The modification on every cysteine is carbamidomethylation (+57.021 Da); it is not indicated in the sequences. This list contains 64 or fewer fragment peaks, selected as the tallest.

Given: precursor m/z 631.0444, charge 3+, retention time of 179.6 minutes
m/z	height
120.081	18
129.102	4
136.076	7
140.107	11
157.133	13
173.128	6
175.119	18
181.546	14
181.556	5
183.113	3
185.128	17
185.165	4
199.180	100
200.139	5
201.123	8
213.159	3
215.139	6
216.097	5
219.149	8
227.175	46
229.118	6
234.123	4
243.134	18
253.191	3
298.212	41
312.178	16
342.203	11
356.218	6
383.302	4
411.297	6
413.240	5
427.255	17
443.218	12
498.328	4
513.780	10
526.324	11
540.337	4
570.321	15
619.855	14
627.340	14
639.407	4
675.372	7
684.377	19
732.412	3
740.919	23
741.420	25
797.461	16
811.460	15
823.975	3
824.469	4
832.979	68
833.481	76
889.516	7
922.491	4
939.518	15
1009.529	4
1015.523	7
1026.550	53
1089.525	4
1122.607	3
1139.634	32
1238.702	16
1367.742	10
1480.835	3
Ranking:
1) LIALLEVLSQK(+56.03)K(+56.03)MHR	90%
Mods: propionylation on K11 and propionylation on K12
Theoretical neutral mass: 1890.1125 Da
Precursor mass error: -0.6 ppm
Backbone bonds with an ion: 14 of 14
Measured neutral mass: 1890.111 Da
Residues whose order the peaks leave open: none
Peak assignments: 199.180: a2; 833.481: y13++ 13C; 832.979: y13++; 1026.550: y7; 227.175: b2; 298.212: b3; 1139.634: y8; 741.420: y11++ 13C; 740.919: y11++; 684.377: y10++; 243.134: int LE; 175.119: y1; 427.255: int ALLE; 185.128: int IA; 797.461: y12++; 312.178: y2; 1238.702: y9; 811.460: y5; 939.518: y6; 570.321: y8++; 627.340: y4; 619.855: y9++; 157.133: int IA-CO; 443.218: y3; 342.203: int LEV; 513.780: y7++; 1367.742: y10; 201.123: int LS; 889.516: y14++; 675.372: y10-H2O++; 356.218: int LLE; 215.139: int LE-CO; 229.118: int EV; 411.297: b4; 173.128: int LS-CO; 216.097: int SQ; 383.302: a4; 824.469: y13-NH3++; 185.165: int VL-CO; 922.491: y6-NH3; 1009.529: y7-NH3; 213.159: int VL; 1480.835: y11; 1122.607: y8-NH3; 732.412: y11-NH3++; 823.975: y13-H2O++; 183.113: int LS-H2O

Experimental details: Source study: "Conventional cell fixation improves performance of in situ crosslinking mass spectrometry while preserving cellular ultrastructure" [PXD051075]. Species in the dataset: Escherichia coli and Homo sapiens. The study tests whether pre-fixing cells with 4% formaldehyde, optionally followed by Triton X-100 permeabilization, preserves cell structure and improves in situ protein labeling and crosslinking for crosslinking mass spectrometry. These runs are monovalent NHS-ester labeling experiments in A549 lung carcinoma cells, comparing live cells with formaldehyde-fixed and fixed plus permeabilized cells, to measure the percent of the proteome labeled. The sample: strain: A549; material: cells; treatment: 4% formaldehyde fixation; dose: 1 mM labeling reagent; time: 30 min labeling; medium: Ham's F-12K with 10% FBS. Proteins were digested with trypsin. The instrument was Orbitrap Eclipse, and the fragmentation method was HCD.